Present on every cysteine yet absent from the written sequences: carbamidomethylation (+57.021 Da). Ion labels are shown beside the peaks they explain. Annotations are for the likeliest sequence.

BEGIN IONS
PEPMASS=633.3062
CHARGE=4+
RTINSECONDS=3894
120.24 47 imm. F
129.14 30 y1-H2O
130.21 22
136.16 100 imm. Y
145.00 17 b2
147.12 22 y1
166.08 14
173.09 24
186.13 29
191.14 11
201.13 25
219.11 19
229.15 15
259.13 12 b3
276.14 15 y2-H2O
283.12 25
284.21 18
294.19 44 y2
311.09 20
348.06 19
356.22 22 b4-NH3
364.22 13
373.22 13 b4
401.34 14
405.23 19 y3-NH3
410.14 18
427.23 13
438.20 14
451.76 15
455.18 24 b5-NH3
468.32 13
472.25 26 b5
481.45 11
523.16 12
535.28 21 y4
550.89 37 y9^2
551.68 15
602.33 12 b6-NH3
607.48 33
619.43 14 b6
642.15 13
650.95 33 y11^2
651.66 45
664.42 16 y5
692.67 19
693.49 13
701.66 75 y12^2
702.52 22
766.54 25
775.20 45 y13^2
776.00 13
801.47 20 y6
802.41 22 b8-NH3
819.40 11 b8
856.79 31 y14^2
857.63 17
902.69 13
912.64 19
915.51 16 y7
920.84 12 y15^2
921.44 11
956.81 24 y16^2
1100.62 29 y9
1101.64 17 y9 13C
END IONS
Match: SGNNVM(ox)AEYFTSLGKNHELQFK - 99%
Calculated mass: 2529.1958 Da; Intensity explained: 57%; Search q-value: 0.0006; Taxon: Fusarium oxysporum; Neutral mass: 2529.196 Da; Order taken from the database: S1-G2, S12-L13, G14-K15, L19-Q20

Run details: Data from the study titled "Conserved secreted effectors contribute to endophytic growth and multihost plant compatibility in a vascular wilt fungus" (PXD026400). Organism: Fusarium oxysporum f. sp. lycopersici 4287. Experimental condition: strain: 4287; extract: secreted proteins, 3 kDa cutoff concentrate, in-gel trypsin digest. enzyme=trypsin. What were the spectra measured on? LTQ Orbitrap Elite. Expect fragment mass errors of up to 0.5 m/z.